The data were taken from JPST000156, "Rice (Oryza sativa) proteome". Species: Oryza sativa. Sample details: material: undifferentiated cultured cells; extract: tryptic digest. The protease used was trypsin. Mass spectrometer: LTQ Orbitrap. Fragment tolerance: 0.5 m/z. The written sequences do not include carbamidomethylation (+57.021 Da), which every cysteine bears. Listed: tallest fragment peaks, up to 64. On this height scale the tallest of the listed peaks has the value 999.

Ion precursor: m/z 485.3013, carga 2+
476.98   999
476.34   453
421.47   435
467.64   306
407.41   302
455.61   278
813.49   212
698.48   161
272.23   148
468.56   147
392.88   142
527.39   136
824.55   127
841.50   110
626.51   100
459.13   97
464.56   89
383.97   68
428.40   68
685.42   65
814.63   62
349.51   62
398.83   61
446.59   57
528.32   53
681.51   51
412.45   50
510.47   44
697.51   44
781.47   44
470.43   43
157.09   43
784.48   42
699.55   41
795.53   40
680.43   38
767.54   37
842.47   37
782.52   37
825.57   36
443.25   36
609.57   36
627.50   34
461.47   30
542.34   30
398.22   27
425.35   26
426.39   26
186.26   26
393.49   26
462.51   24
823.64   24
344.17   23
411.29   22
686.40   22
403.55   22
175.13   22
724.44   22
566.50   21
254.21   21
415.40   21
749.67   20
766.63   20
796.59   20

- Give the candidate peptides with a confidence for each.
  {"KGSAVVRPR": "99%"}

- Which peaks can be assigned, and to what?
  476.34 prec-H2O(2+); 421.47 y_8(2+); 698.48 b_7; 272.23 y_2; 392.88 y_7(2+); 527.39 y_4; 824.55 y_8-NH3; 841.50 y_8; 626.51 y_5; 428.40 y_3; 528.32 y_4+i; 681.51 b_7-NH3; 697.51 y_6; 784.48 y_7; 699.55 b_7+i; 795.53 b_8; 842.47 y_8+i; 825.57 y_8-NH3+i; 443.25 b_5; 627.50 y_5+i; 542.34 b_6; 425.35 b_5-H2O; 186.26 b_2; 344.17 b_4; 411.29 y_3-NH3; 175.13 y_1; 254.21 y_2-H2O; 796.59 b_8+i

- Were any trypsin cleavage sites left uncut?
  Yes, 1; the enzyme did not cut after K1.

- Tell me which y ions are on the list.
  y1, y2, y3, y4, y5, y6, y7 and y8.

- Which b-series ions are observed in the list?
  b2, b4, b5, b6, b7 and b8.

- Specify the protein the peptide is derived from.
  Small ribosomal subunit protein eS7 (RPS7, Q8LJU5), residues 107 to 115.